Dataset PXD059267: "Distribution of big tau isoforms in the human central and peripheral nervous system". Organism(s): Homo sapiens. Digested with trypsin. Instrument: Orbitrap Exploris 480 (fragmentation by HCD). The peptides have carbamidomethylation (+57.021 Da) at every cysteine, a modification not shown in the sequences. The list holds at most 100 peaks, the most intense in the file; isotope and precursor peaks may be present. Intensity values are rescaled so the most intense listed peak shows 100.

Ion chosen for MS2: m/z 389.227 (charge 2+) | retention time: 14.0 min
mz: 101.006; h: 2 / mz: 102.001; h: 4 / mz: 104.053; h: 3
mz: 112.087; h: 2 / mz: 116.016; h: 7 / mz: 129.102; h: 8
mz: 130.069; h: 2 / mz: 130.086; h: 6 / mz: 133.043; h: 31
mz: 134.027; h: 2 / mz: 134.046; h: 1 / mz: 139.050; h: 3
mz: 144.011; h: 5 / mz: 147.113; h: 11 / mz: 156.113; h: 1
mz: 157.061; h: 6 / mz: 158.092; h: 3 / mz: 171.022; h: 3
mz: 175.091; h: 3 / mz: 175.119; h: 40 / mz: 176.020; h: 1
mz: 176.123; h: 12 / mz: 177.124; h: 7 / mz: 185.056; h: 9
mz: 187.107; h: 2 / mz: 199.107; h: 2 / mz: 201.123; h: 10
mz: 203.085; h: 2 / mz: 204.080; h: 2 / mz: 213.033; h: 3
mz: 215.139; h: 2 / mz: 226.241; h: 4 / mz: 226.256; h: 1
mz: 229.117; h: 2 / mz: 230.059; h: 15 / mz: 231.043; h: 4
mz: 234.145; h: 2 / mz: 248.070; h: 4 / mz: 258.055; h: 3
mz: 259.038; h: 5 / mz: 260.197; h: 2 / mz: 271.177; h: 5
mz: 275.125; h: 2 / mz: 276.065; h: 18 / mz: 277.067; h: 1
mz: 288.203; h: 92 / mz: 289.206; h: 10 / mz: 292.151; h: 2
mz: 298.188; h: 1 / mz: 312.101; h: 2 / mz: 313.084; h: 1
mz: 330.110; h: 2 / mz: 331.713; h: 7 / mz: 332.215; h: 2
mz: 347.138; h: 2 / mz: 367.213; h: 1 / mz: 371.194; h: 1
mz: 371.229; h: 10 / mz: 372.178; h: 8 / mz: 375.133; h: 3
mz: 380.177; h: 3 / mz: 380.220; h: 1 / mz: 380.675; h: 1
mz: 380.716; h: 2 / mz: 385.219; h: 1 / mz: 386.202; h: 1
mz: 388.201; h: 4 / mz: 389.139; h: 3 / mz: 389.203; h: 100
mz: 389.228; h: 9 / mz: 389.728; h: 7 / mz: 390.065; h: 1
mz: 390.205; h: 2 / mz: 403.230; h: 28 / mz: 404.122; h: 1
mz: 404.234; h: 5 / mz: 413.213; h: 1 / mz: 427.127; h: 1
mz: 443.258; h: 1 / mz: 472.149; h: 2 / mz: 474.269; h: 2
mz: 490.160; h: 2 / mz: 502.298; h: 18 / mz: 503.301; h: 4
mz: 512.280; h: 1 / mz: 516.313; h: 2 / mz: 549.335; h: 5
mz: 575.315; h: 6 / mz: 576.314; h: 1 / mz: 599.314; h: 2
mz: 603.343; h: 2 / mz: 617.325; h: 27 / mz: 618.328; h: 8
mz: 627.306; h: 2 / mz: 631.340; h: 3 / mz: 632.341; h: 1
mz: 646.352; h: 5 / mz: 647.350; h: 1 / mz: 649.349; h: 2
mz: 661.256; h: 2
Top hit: no reliable match
Measured neutral mass: 776.439 Da